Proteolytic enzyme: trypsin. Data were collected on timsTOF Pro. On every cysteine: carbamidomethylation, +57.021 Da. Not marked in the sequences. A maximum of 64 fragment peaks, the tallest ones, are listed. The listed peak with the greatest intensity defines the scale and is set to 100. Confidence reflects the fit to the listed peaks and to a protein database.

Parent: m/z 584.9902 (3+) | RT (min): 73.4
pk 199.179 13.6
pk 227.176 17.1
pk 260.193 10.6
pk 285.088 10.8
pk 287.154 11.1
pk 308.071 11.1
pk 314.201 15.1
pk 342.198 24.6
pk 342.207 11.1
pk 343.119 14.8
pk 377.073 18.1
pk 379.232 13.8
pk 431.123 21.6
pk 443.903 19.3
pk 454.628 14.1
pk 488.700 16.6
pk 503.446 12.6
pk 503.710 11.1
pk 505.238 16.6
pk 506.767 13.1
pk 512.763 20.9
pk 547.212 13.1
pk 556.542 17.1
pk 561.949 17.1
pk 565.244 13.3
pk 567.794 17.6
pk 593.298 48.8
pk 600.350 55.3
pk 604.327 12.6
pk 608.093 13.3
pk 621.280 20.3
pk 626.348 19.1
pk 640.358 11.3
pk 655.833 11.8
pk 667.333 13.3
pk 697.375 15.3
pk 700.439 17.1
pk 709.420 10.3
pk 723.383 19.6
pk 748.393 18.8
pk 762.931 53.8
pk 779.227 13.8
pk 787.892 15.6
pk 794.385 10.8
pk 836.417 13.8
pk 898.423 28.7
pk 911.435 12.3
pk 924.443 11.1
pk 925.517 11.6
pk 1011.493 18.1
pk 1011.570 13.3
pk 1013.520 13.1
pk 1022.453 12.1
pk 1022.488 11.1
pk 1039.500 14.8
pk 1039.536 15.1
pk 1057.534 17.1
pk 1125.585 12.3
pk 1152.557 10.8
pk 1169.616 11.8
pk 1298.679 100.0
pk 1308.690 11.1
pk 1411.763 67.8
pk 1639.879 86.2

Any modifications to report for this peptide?
No, there is none to report.

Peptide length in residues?
Its length is 15 residues.

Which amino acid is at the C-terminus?
That is lysine (K).

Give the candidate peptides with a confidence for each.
{"LDLLLQGDREPGWLK": 0.99}

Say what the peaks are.
  260.19 y2
  600.35 y5
  1057.53 y9
  593.30 y10^2
  1298.68 y11
  1411.76 y12
  762.93 y13^2
  1639.88 y14
  342.21 b3
  1039.54 y9-18
  697.38 y12-18^2
  314.20 a3
  342.20 int(DLL)